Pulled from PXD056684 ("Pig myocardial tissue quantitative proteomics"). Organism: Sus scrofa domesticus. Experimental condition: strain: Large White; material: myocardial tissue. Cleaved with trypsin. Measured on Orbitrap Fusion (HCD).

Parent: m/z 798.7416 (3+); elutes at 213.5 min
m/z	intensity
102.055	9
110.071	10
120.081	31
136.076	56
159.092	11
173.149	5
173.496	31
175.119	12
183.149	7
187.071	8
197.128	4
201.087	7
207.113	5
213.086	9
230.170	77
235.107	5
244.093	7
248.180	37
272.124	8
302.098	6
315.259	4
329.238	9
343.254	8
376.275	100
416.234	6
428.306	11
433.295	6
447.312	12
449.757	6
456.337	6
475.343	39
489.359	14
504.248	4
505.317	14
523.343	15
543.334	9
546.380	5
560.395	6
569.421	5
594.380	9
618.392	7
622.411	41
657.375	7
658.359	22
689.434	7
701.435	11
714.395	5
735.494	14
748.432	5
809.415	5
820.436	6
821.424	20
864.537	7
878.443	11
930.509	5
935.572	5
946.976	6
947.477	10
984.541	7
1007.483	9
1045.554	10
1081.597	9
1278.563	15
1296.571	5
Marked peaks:
102.055	imm(E)
120.081	imm(F)
136.076	imm(Y)
187.071	int GE
201.087	int AE
207.113	int YA-28
230.170	tag ion
235.107	int YA
302.098	int GED
329.238	b1
376.275	y1
428.306	b2
475.343	y2
543.334	b3
622.411	y3
658.359	b4
735.494	y4
821.424	b5
864.537	y5
878.443	b6
935.572	y6
1007.483	b7
1278.563	b10-18
1296.571	b10
Sequence: (tmt)-VVN(deam)DYGEDSSYAELFVK(tmt) - 99%
Chemical formula: C103[13C]8H166N20[15N]2O36
Explained intensity: 59%
Cleavages seen: 14 of 16
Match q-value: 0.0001
Measured neutral mass: 2393.203 Da
Order not shown by the fragments: D8-S10